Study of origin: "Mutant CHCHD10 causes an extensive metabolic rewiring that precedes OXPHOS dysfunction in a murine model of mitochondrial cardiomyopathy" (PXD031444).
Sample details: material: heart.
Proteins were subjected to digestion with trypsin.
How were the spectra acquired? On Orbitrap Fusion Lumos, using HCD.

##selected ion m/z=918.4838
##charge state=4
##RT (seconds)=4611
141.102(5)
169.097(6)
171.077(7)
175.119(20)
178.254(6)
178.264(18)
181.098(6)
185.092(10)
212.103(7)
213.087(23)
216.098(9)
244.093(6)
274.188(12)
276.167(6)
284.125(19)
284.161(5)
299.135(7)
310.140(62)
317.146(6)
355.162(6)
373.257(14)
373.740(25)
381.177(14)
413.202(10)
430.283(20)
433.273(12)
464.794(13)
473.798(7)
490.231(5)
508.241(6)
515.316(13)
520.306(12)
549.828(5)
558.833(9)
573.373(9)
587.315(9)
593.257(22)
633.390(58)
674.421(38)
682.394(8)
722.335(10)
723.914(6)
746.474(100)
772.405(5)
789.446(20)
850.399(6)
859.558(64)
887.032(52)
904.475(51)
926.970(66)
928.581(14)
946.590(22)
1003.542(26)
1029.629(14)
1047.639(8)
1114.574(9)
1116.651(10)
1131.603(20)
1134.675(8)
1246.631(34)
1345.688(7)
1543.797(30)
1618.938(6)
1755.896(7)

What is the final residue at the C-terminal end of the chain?
Arginine, written R.

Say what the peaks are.
y1 +R: 175.119
y2 +V: 274.188
y3 +V: 373.257
y5 +SI: 573.373
y6 +T: 674.421
y7 +D: 789.446
y8 +D: 904.475
y9 +V: 1003.542
y10 +Q: 1131.603
y11 +D: 1246.631
y12 +V: 1345.688
y14 +PT: 1543.797
y14^2: 772.405
y17^2 +PPD: 926.970
b1 +(+304.21)-Q: 433.273
b2 +S: 520.306
b3 +L: 633.390
b4 +I: 746.474
b5 +L: 859.558
b6 +S: 946.590
b7 +T: 1047.639
b8 +S: 1134.675
y10-17: 1114.574
b6-18: 928.581
b7-18: 1029.629
b8-18: 1116.651
internal AP-28: 141.102
internal AP: 169.097
internal PD-28: 185.092
internal PD: 213.087
internal SQ: 216.098
internal DQ: 244.093
internal APD: 284.125
internal TSQ-18: 299.135
internal PPD: 310.140
internal TSQ: 317.146
internal APDA: 355.162
internal PDAP: 381.177
internal DPTV: 413.202
internal PPDPT: 508.241
internal PDAPPD: 593.257

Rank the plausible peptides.
(+304.21)-QSLILSTSQTTAPDAPPDPTVDQVDDTSIVVR
Probability correct: 99%
Runners-up: nothing close

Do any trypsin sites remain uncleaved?
No missed sites.